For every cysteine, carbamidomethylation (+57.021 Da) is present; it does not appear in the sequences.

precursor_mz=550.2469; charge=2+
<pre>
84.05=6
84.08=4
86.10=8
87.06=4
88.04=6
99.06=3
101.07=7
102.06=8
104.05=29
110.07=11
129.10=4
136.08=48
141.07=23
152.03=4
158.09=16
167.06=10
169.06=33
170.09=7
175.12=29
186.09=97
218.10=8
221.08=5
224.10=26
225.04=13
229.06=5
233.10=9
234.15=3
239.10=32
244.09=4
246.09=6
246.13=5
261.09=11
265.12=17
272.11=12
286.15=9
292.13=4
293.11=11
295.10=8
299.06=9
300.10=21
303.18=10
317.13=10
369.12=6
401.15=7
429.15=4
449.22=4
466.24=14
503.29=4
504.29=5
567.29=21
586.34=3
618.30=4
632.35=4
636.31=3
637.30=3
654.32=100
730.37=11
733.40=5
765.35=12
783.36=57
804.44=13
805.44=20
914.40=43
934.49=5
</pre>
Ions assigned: 175.12 (y1), 303.18 (y2), 466.24 (y3), 567.29 (y4), 654.32 (y5), 783.36 (y6), 914.40 (y7), 186.09 (b2), 317.13 (b3), 286.15 (y2-NH3), 449.22 (y3-NH3), 636.31 (y5-H2O), 765.35 (y6-H2O), 169.06 (b2-NH3), 300.10 (b3-NH3), 429.15 (b4-NH3), 158.09 (a2), 218.10 (internal NM-CO), 233.10 (internal ME-CO), 246.09 (internal NM), 261.09 (internal ME), 265.12 (internal TY), 292.13 (internal YQ), 84.05 (E-H2O immonium), 87.06 (N immonium), 101.07 (Q immonium), 102.06 (E immonium), 104.05 (M immonium), 136.08 (Y immonium)
Suggested sequence: ANMESTYQR
Reliability: confident, 99%
Theoretical neutral mass: 1098.4764 Da; Precursor error: +2.6 ppm; Backbone bonds with an ion: 7 of 8; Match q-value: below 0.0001

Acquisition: The peptides result from digestion with trypsin. Fragmentation = HCD.